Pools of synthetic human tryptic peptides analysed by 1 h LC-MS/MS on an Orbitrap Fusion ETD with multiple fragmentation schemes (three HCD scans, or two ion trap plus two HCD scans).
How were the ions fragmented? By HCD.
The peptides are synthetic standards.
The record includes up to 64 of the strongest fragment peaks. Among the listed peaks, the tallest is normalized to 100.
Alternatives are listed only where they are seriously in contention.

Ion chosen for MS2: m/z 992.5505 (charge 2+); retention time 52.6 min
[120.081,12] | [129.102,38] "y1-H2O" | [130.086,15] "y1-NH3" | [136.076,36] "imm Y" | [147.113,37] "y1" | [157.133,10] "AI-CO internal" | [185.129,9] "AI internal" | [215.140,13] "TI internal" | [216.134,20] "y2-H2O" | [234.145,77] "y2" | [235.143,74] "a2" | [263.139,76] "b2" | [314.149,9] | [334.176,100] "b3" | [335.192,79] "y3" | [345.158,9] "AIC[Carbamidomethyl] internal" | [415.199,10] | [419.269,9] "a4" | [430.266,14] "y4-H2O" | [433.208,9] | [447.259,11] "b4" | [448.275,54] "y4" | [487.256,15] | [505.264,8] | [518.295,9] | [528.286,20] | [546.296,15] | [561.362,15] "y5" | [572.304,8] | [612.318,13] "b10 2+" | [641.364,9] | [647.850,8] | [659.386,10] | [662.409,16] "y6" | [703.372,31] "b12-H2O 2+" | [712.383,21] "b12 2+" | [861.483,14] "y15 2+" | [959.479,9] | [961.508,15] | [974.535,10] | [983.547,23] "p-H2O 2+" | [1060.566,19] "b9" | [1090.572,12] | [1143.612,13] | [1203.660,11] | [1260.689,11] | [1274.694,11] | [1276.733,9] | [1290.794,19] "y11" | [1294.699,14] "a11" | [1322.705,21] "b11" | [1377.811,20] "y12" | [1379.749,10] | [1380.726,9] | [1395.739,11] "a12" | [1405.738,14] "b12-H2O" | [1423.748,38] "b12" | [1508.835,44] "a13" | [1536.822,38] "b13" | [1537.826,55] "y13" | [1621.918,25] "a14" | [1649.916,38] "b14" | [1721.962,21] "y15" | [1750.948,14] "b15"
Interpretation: YVAIC[Carbamidomethyl]SPLRYVTILTSK
Chance of being right: 99%
Calculated monoisotopic mass: 1983.0863 Da
Mass error: +0.1 ppm
Intensity explained: 82%
Precursor neutral mass: 1983.086 Da
Stretches of unproven order: Y1-V2, P7-R9